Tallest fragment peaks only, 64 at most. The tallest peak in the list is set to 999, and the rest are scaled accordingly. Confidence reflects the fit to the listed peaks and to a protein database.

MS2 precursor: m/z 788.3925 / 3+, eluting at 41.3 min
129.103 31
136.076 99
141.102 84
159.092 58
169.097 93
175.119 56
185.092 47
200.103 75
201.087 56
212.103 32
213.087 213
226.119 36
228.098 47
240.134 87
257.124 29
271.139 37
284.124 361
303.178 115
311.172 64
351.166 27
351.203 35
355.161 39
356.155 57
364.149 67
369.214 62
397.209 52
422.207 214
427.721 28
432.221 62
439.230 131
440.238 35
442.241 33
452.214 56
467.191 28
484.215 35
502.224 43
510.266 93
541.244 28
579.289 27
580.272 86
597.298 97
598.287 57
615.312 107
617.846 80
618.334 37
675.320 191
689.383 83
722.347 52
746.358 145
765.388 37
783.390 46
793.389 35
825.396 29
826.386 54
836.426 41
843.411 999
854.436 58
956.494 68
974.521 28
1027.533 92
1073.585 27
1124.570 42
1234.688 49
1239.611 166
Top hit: SGTQQLPAAAQAPDALPAGWEQR (high, 99%)
Matched intensity: 79%; Backbone bonds with an ion: 12 of 22; Species: Homo sapiens; Neutral mass: 2362.156 Da; Order not shown by the fragments: S1-Q5, P7-A9, A10-A12, P13-D14, G19-W20
Labelled peaks: 175.119 = y1; 303.178 = y2; 432.221 = y3; 675.320 = y5; 746.358 = y6; 843.411 = y7; 422.207 = y7++; 956.494 = y8; 1027.533 = y9; 1239.611 = y11; 502.224 = b5; 615.312 = b6; 854.436 = b9; 1124.570 = b12; 825.396 = y7-H2O; 826.386 = y7-NH3; 228.098 = b3-H2O; 356.155 = b4-H2O; 484.215 = b5-H2O; 597.298 = b6-H2O; 598.287 = b6-NH3; 765.388 = b8-H2O; 836.426 = b9-H2O; 141.102 = int PA-CO; 169.097 = int PA; 185.092 = int PD-CO; 200.103 = int AQ; 213.087 = int PD; 226.119 = int PAG; 240.134 = int PAA; 257.124 = int QQ; 271.139 = int AAQ; 284.124 = int APD; 311.172 = int PAAA; 355.161 = int APDA; 397.209 = int PDAL; 439.230 = int PAAAQ; 510.266 = int PAAAQA; 541.244 = int PAGWE; 159.092 = imm(W)

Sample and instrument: Material from Homo sapiens was analysed. How were the ions fragmented? By HCD.